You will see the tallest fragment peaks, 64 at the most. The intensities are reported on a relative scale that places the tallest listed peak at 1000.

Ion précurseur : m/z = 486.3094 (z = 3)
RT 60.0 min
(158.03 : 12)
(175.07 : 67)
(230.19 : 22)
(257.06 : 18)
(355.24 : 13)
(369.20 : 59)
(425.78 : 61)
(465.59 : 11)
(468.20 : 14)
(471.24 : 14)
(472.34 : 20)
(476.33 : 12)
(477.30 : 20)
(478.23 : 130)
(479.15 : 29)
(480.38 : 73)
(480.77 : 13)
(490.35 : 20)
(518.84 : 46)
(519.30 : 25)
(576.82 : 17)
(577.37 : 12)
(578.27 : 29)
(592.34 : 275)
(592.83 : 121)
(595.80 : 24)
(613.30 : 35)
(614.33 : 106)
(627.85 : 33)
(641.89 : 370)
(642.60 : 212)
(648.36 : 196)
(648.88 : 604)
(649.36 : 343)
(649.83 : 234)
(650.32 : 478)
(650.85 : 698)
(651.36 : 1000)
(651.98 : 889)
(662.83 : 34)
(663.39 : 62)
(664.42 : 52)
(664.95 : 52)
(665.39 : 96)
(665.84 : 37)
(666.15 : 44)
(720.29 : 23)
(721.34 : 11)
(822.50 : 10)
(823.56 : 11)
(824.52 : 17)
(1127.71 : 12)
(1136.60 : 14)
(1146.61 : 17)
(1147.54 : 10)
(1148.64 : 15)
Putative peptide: (tmtpro)-K(tmtpro)IEGFVR 90%
Mods: a TMTpro tag on the N-terminus and a TMTpro tag on K1; Formula: C55[13C]14H115N13[15N]4O16; Bond coverage: 6 of 6; Protein: Maltose operon transcriptional repressor MalR, LacI family (KY5_2227, A0A291Q6X8); Residues: 205-211; Observed mass: 1455.906 Da; Order not fixed by the main ion series: none
Fragment matches: 175.07 [y1]; 478.23 [y4]; 720.29 [y6]; 369.20 [b1^2+]; 425.78 [b2^2+]; 490.35 [b3^2+]; 518.84 [b4^2+]; 592.34 [b5^2+]; 641.89 [b6^2+]; 480.38 [prec-H2O^3+]; 479.15 [y4 isotope]; 721.34 [y6 isotope]

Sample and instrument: organism=Streptomyces formicae. The protease here was trypsin. Setup: Orbitrap Eclipse, CID. Fragment masses are of low resolution, good to about 0.5 m/z.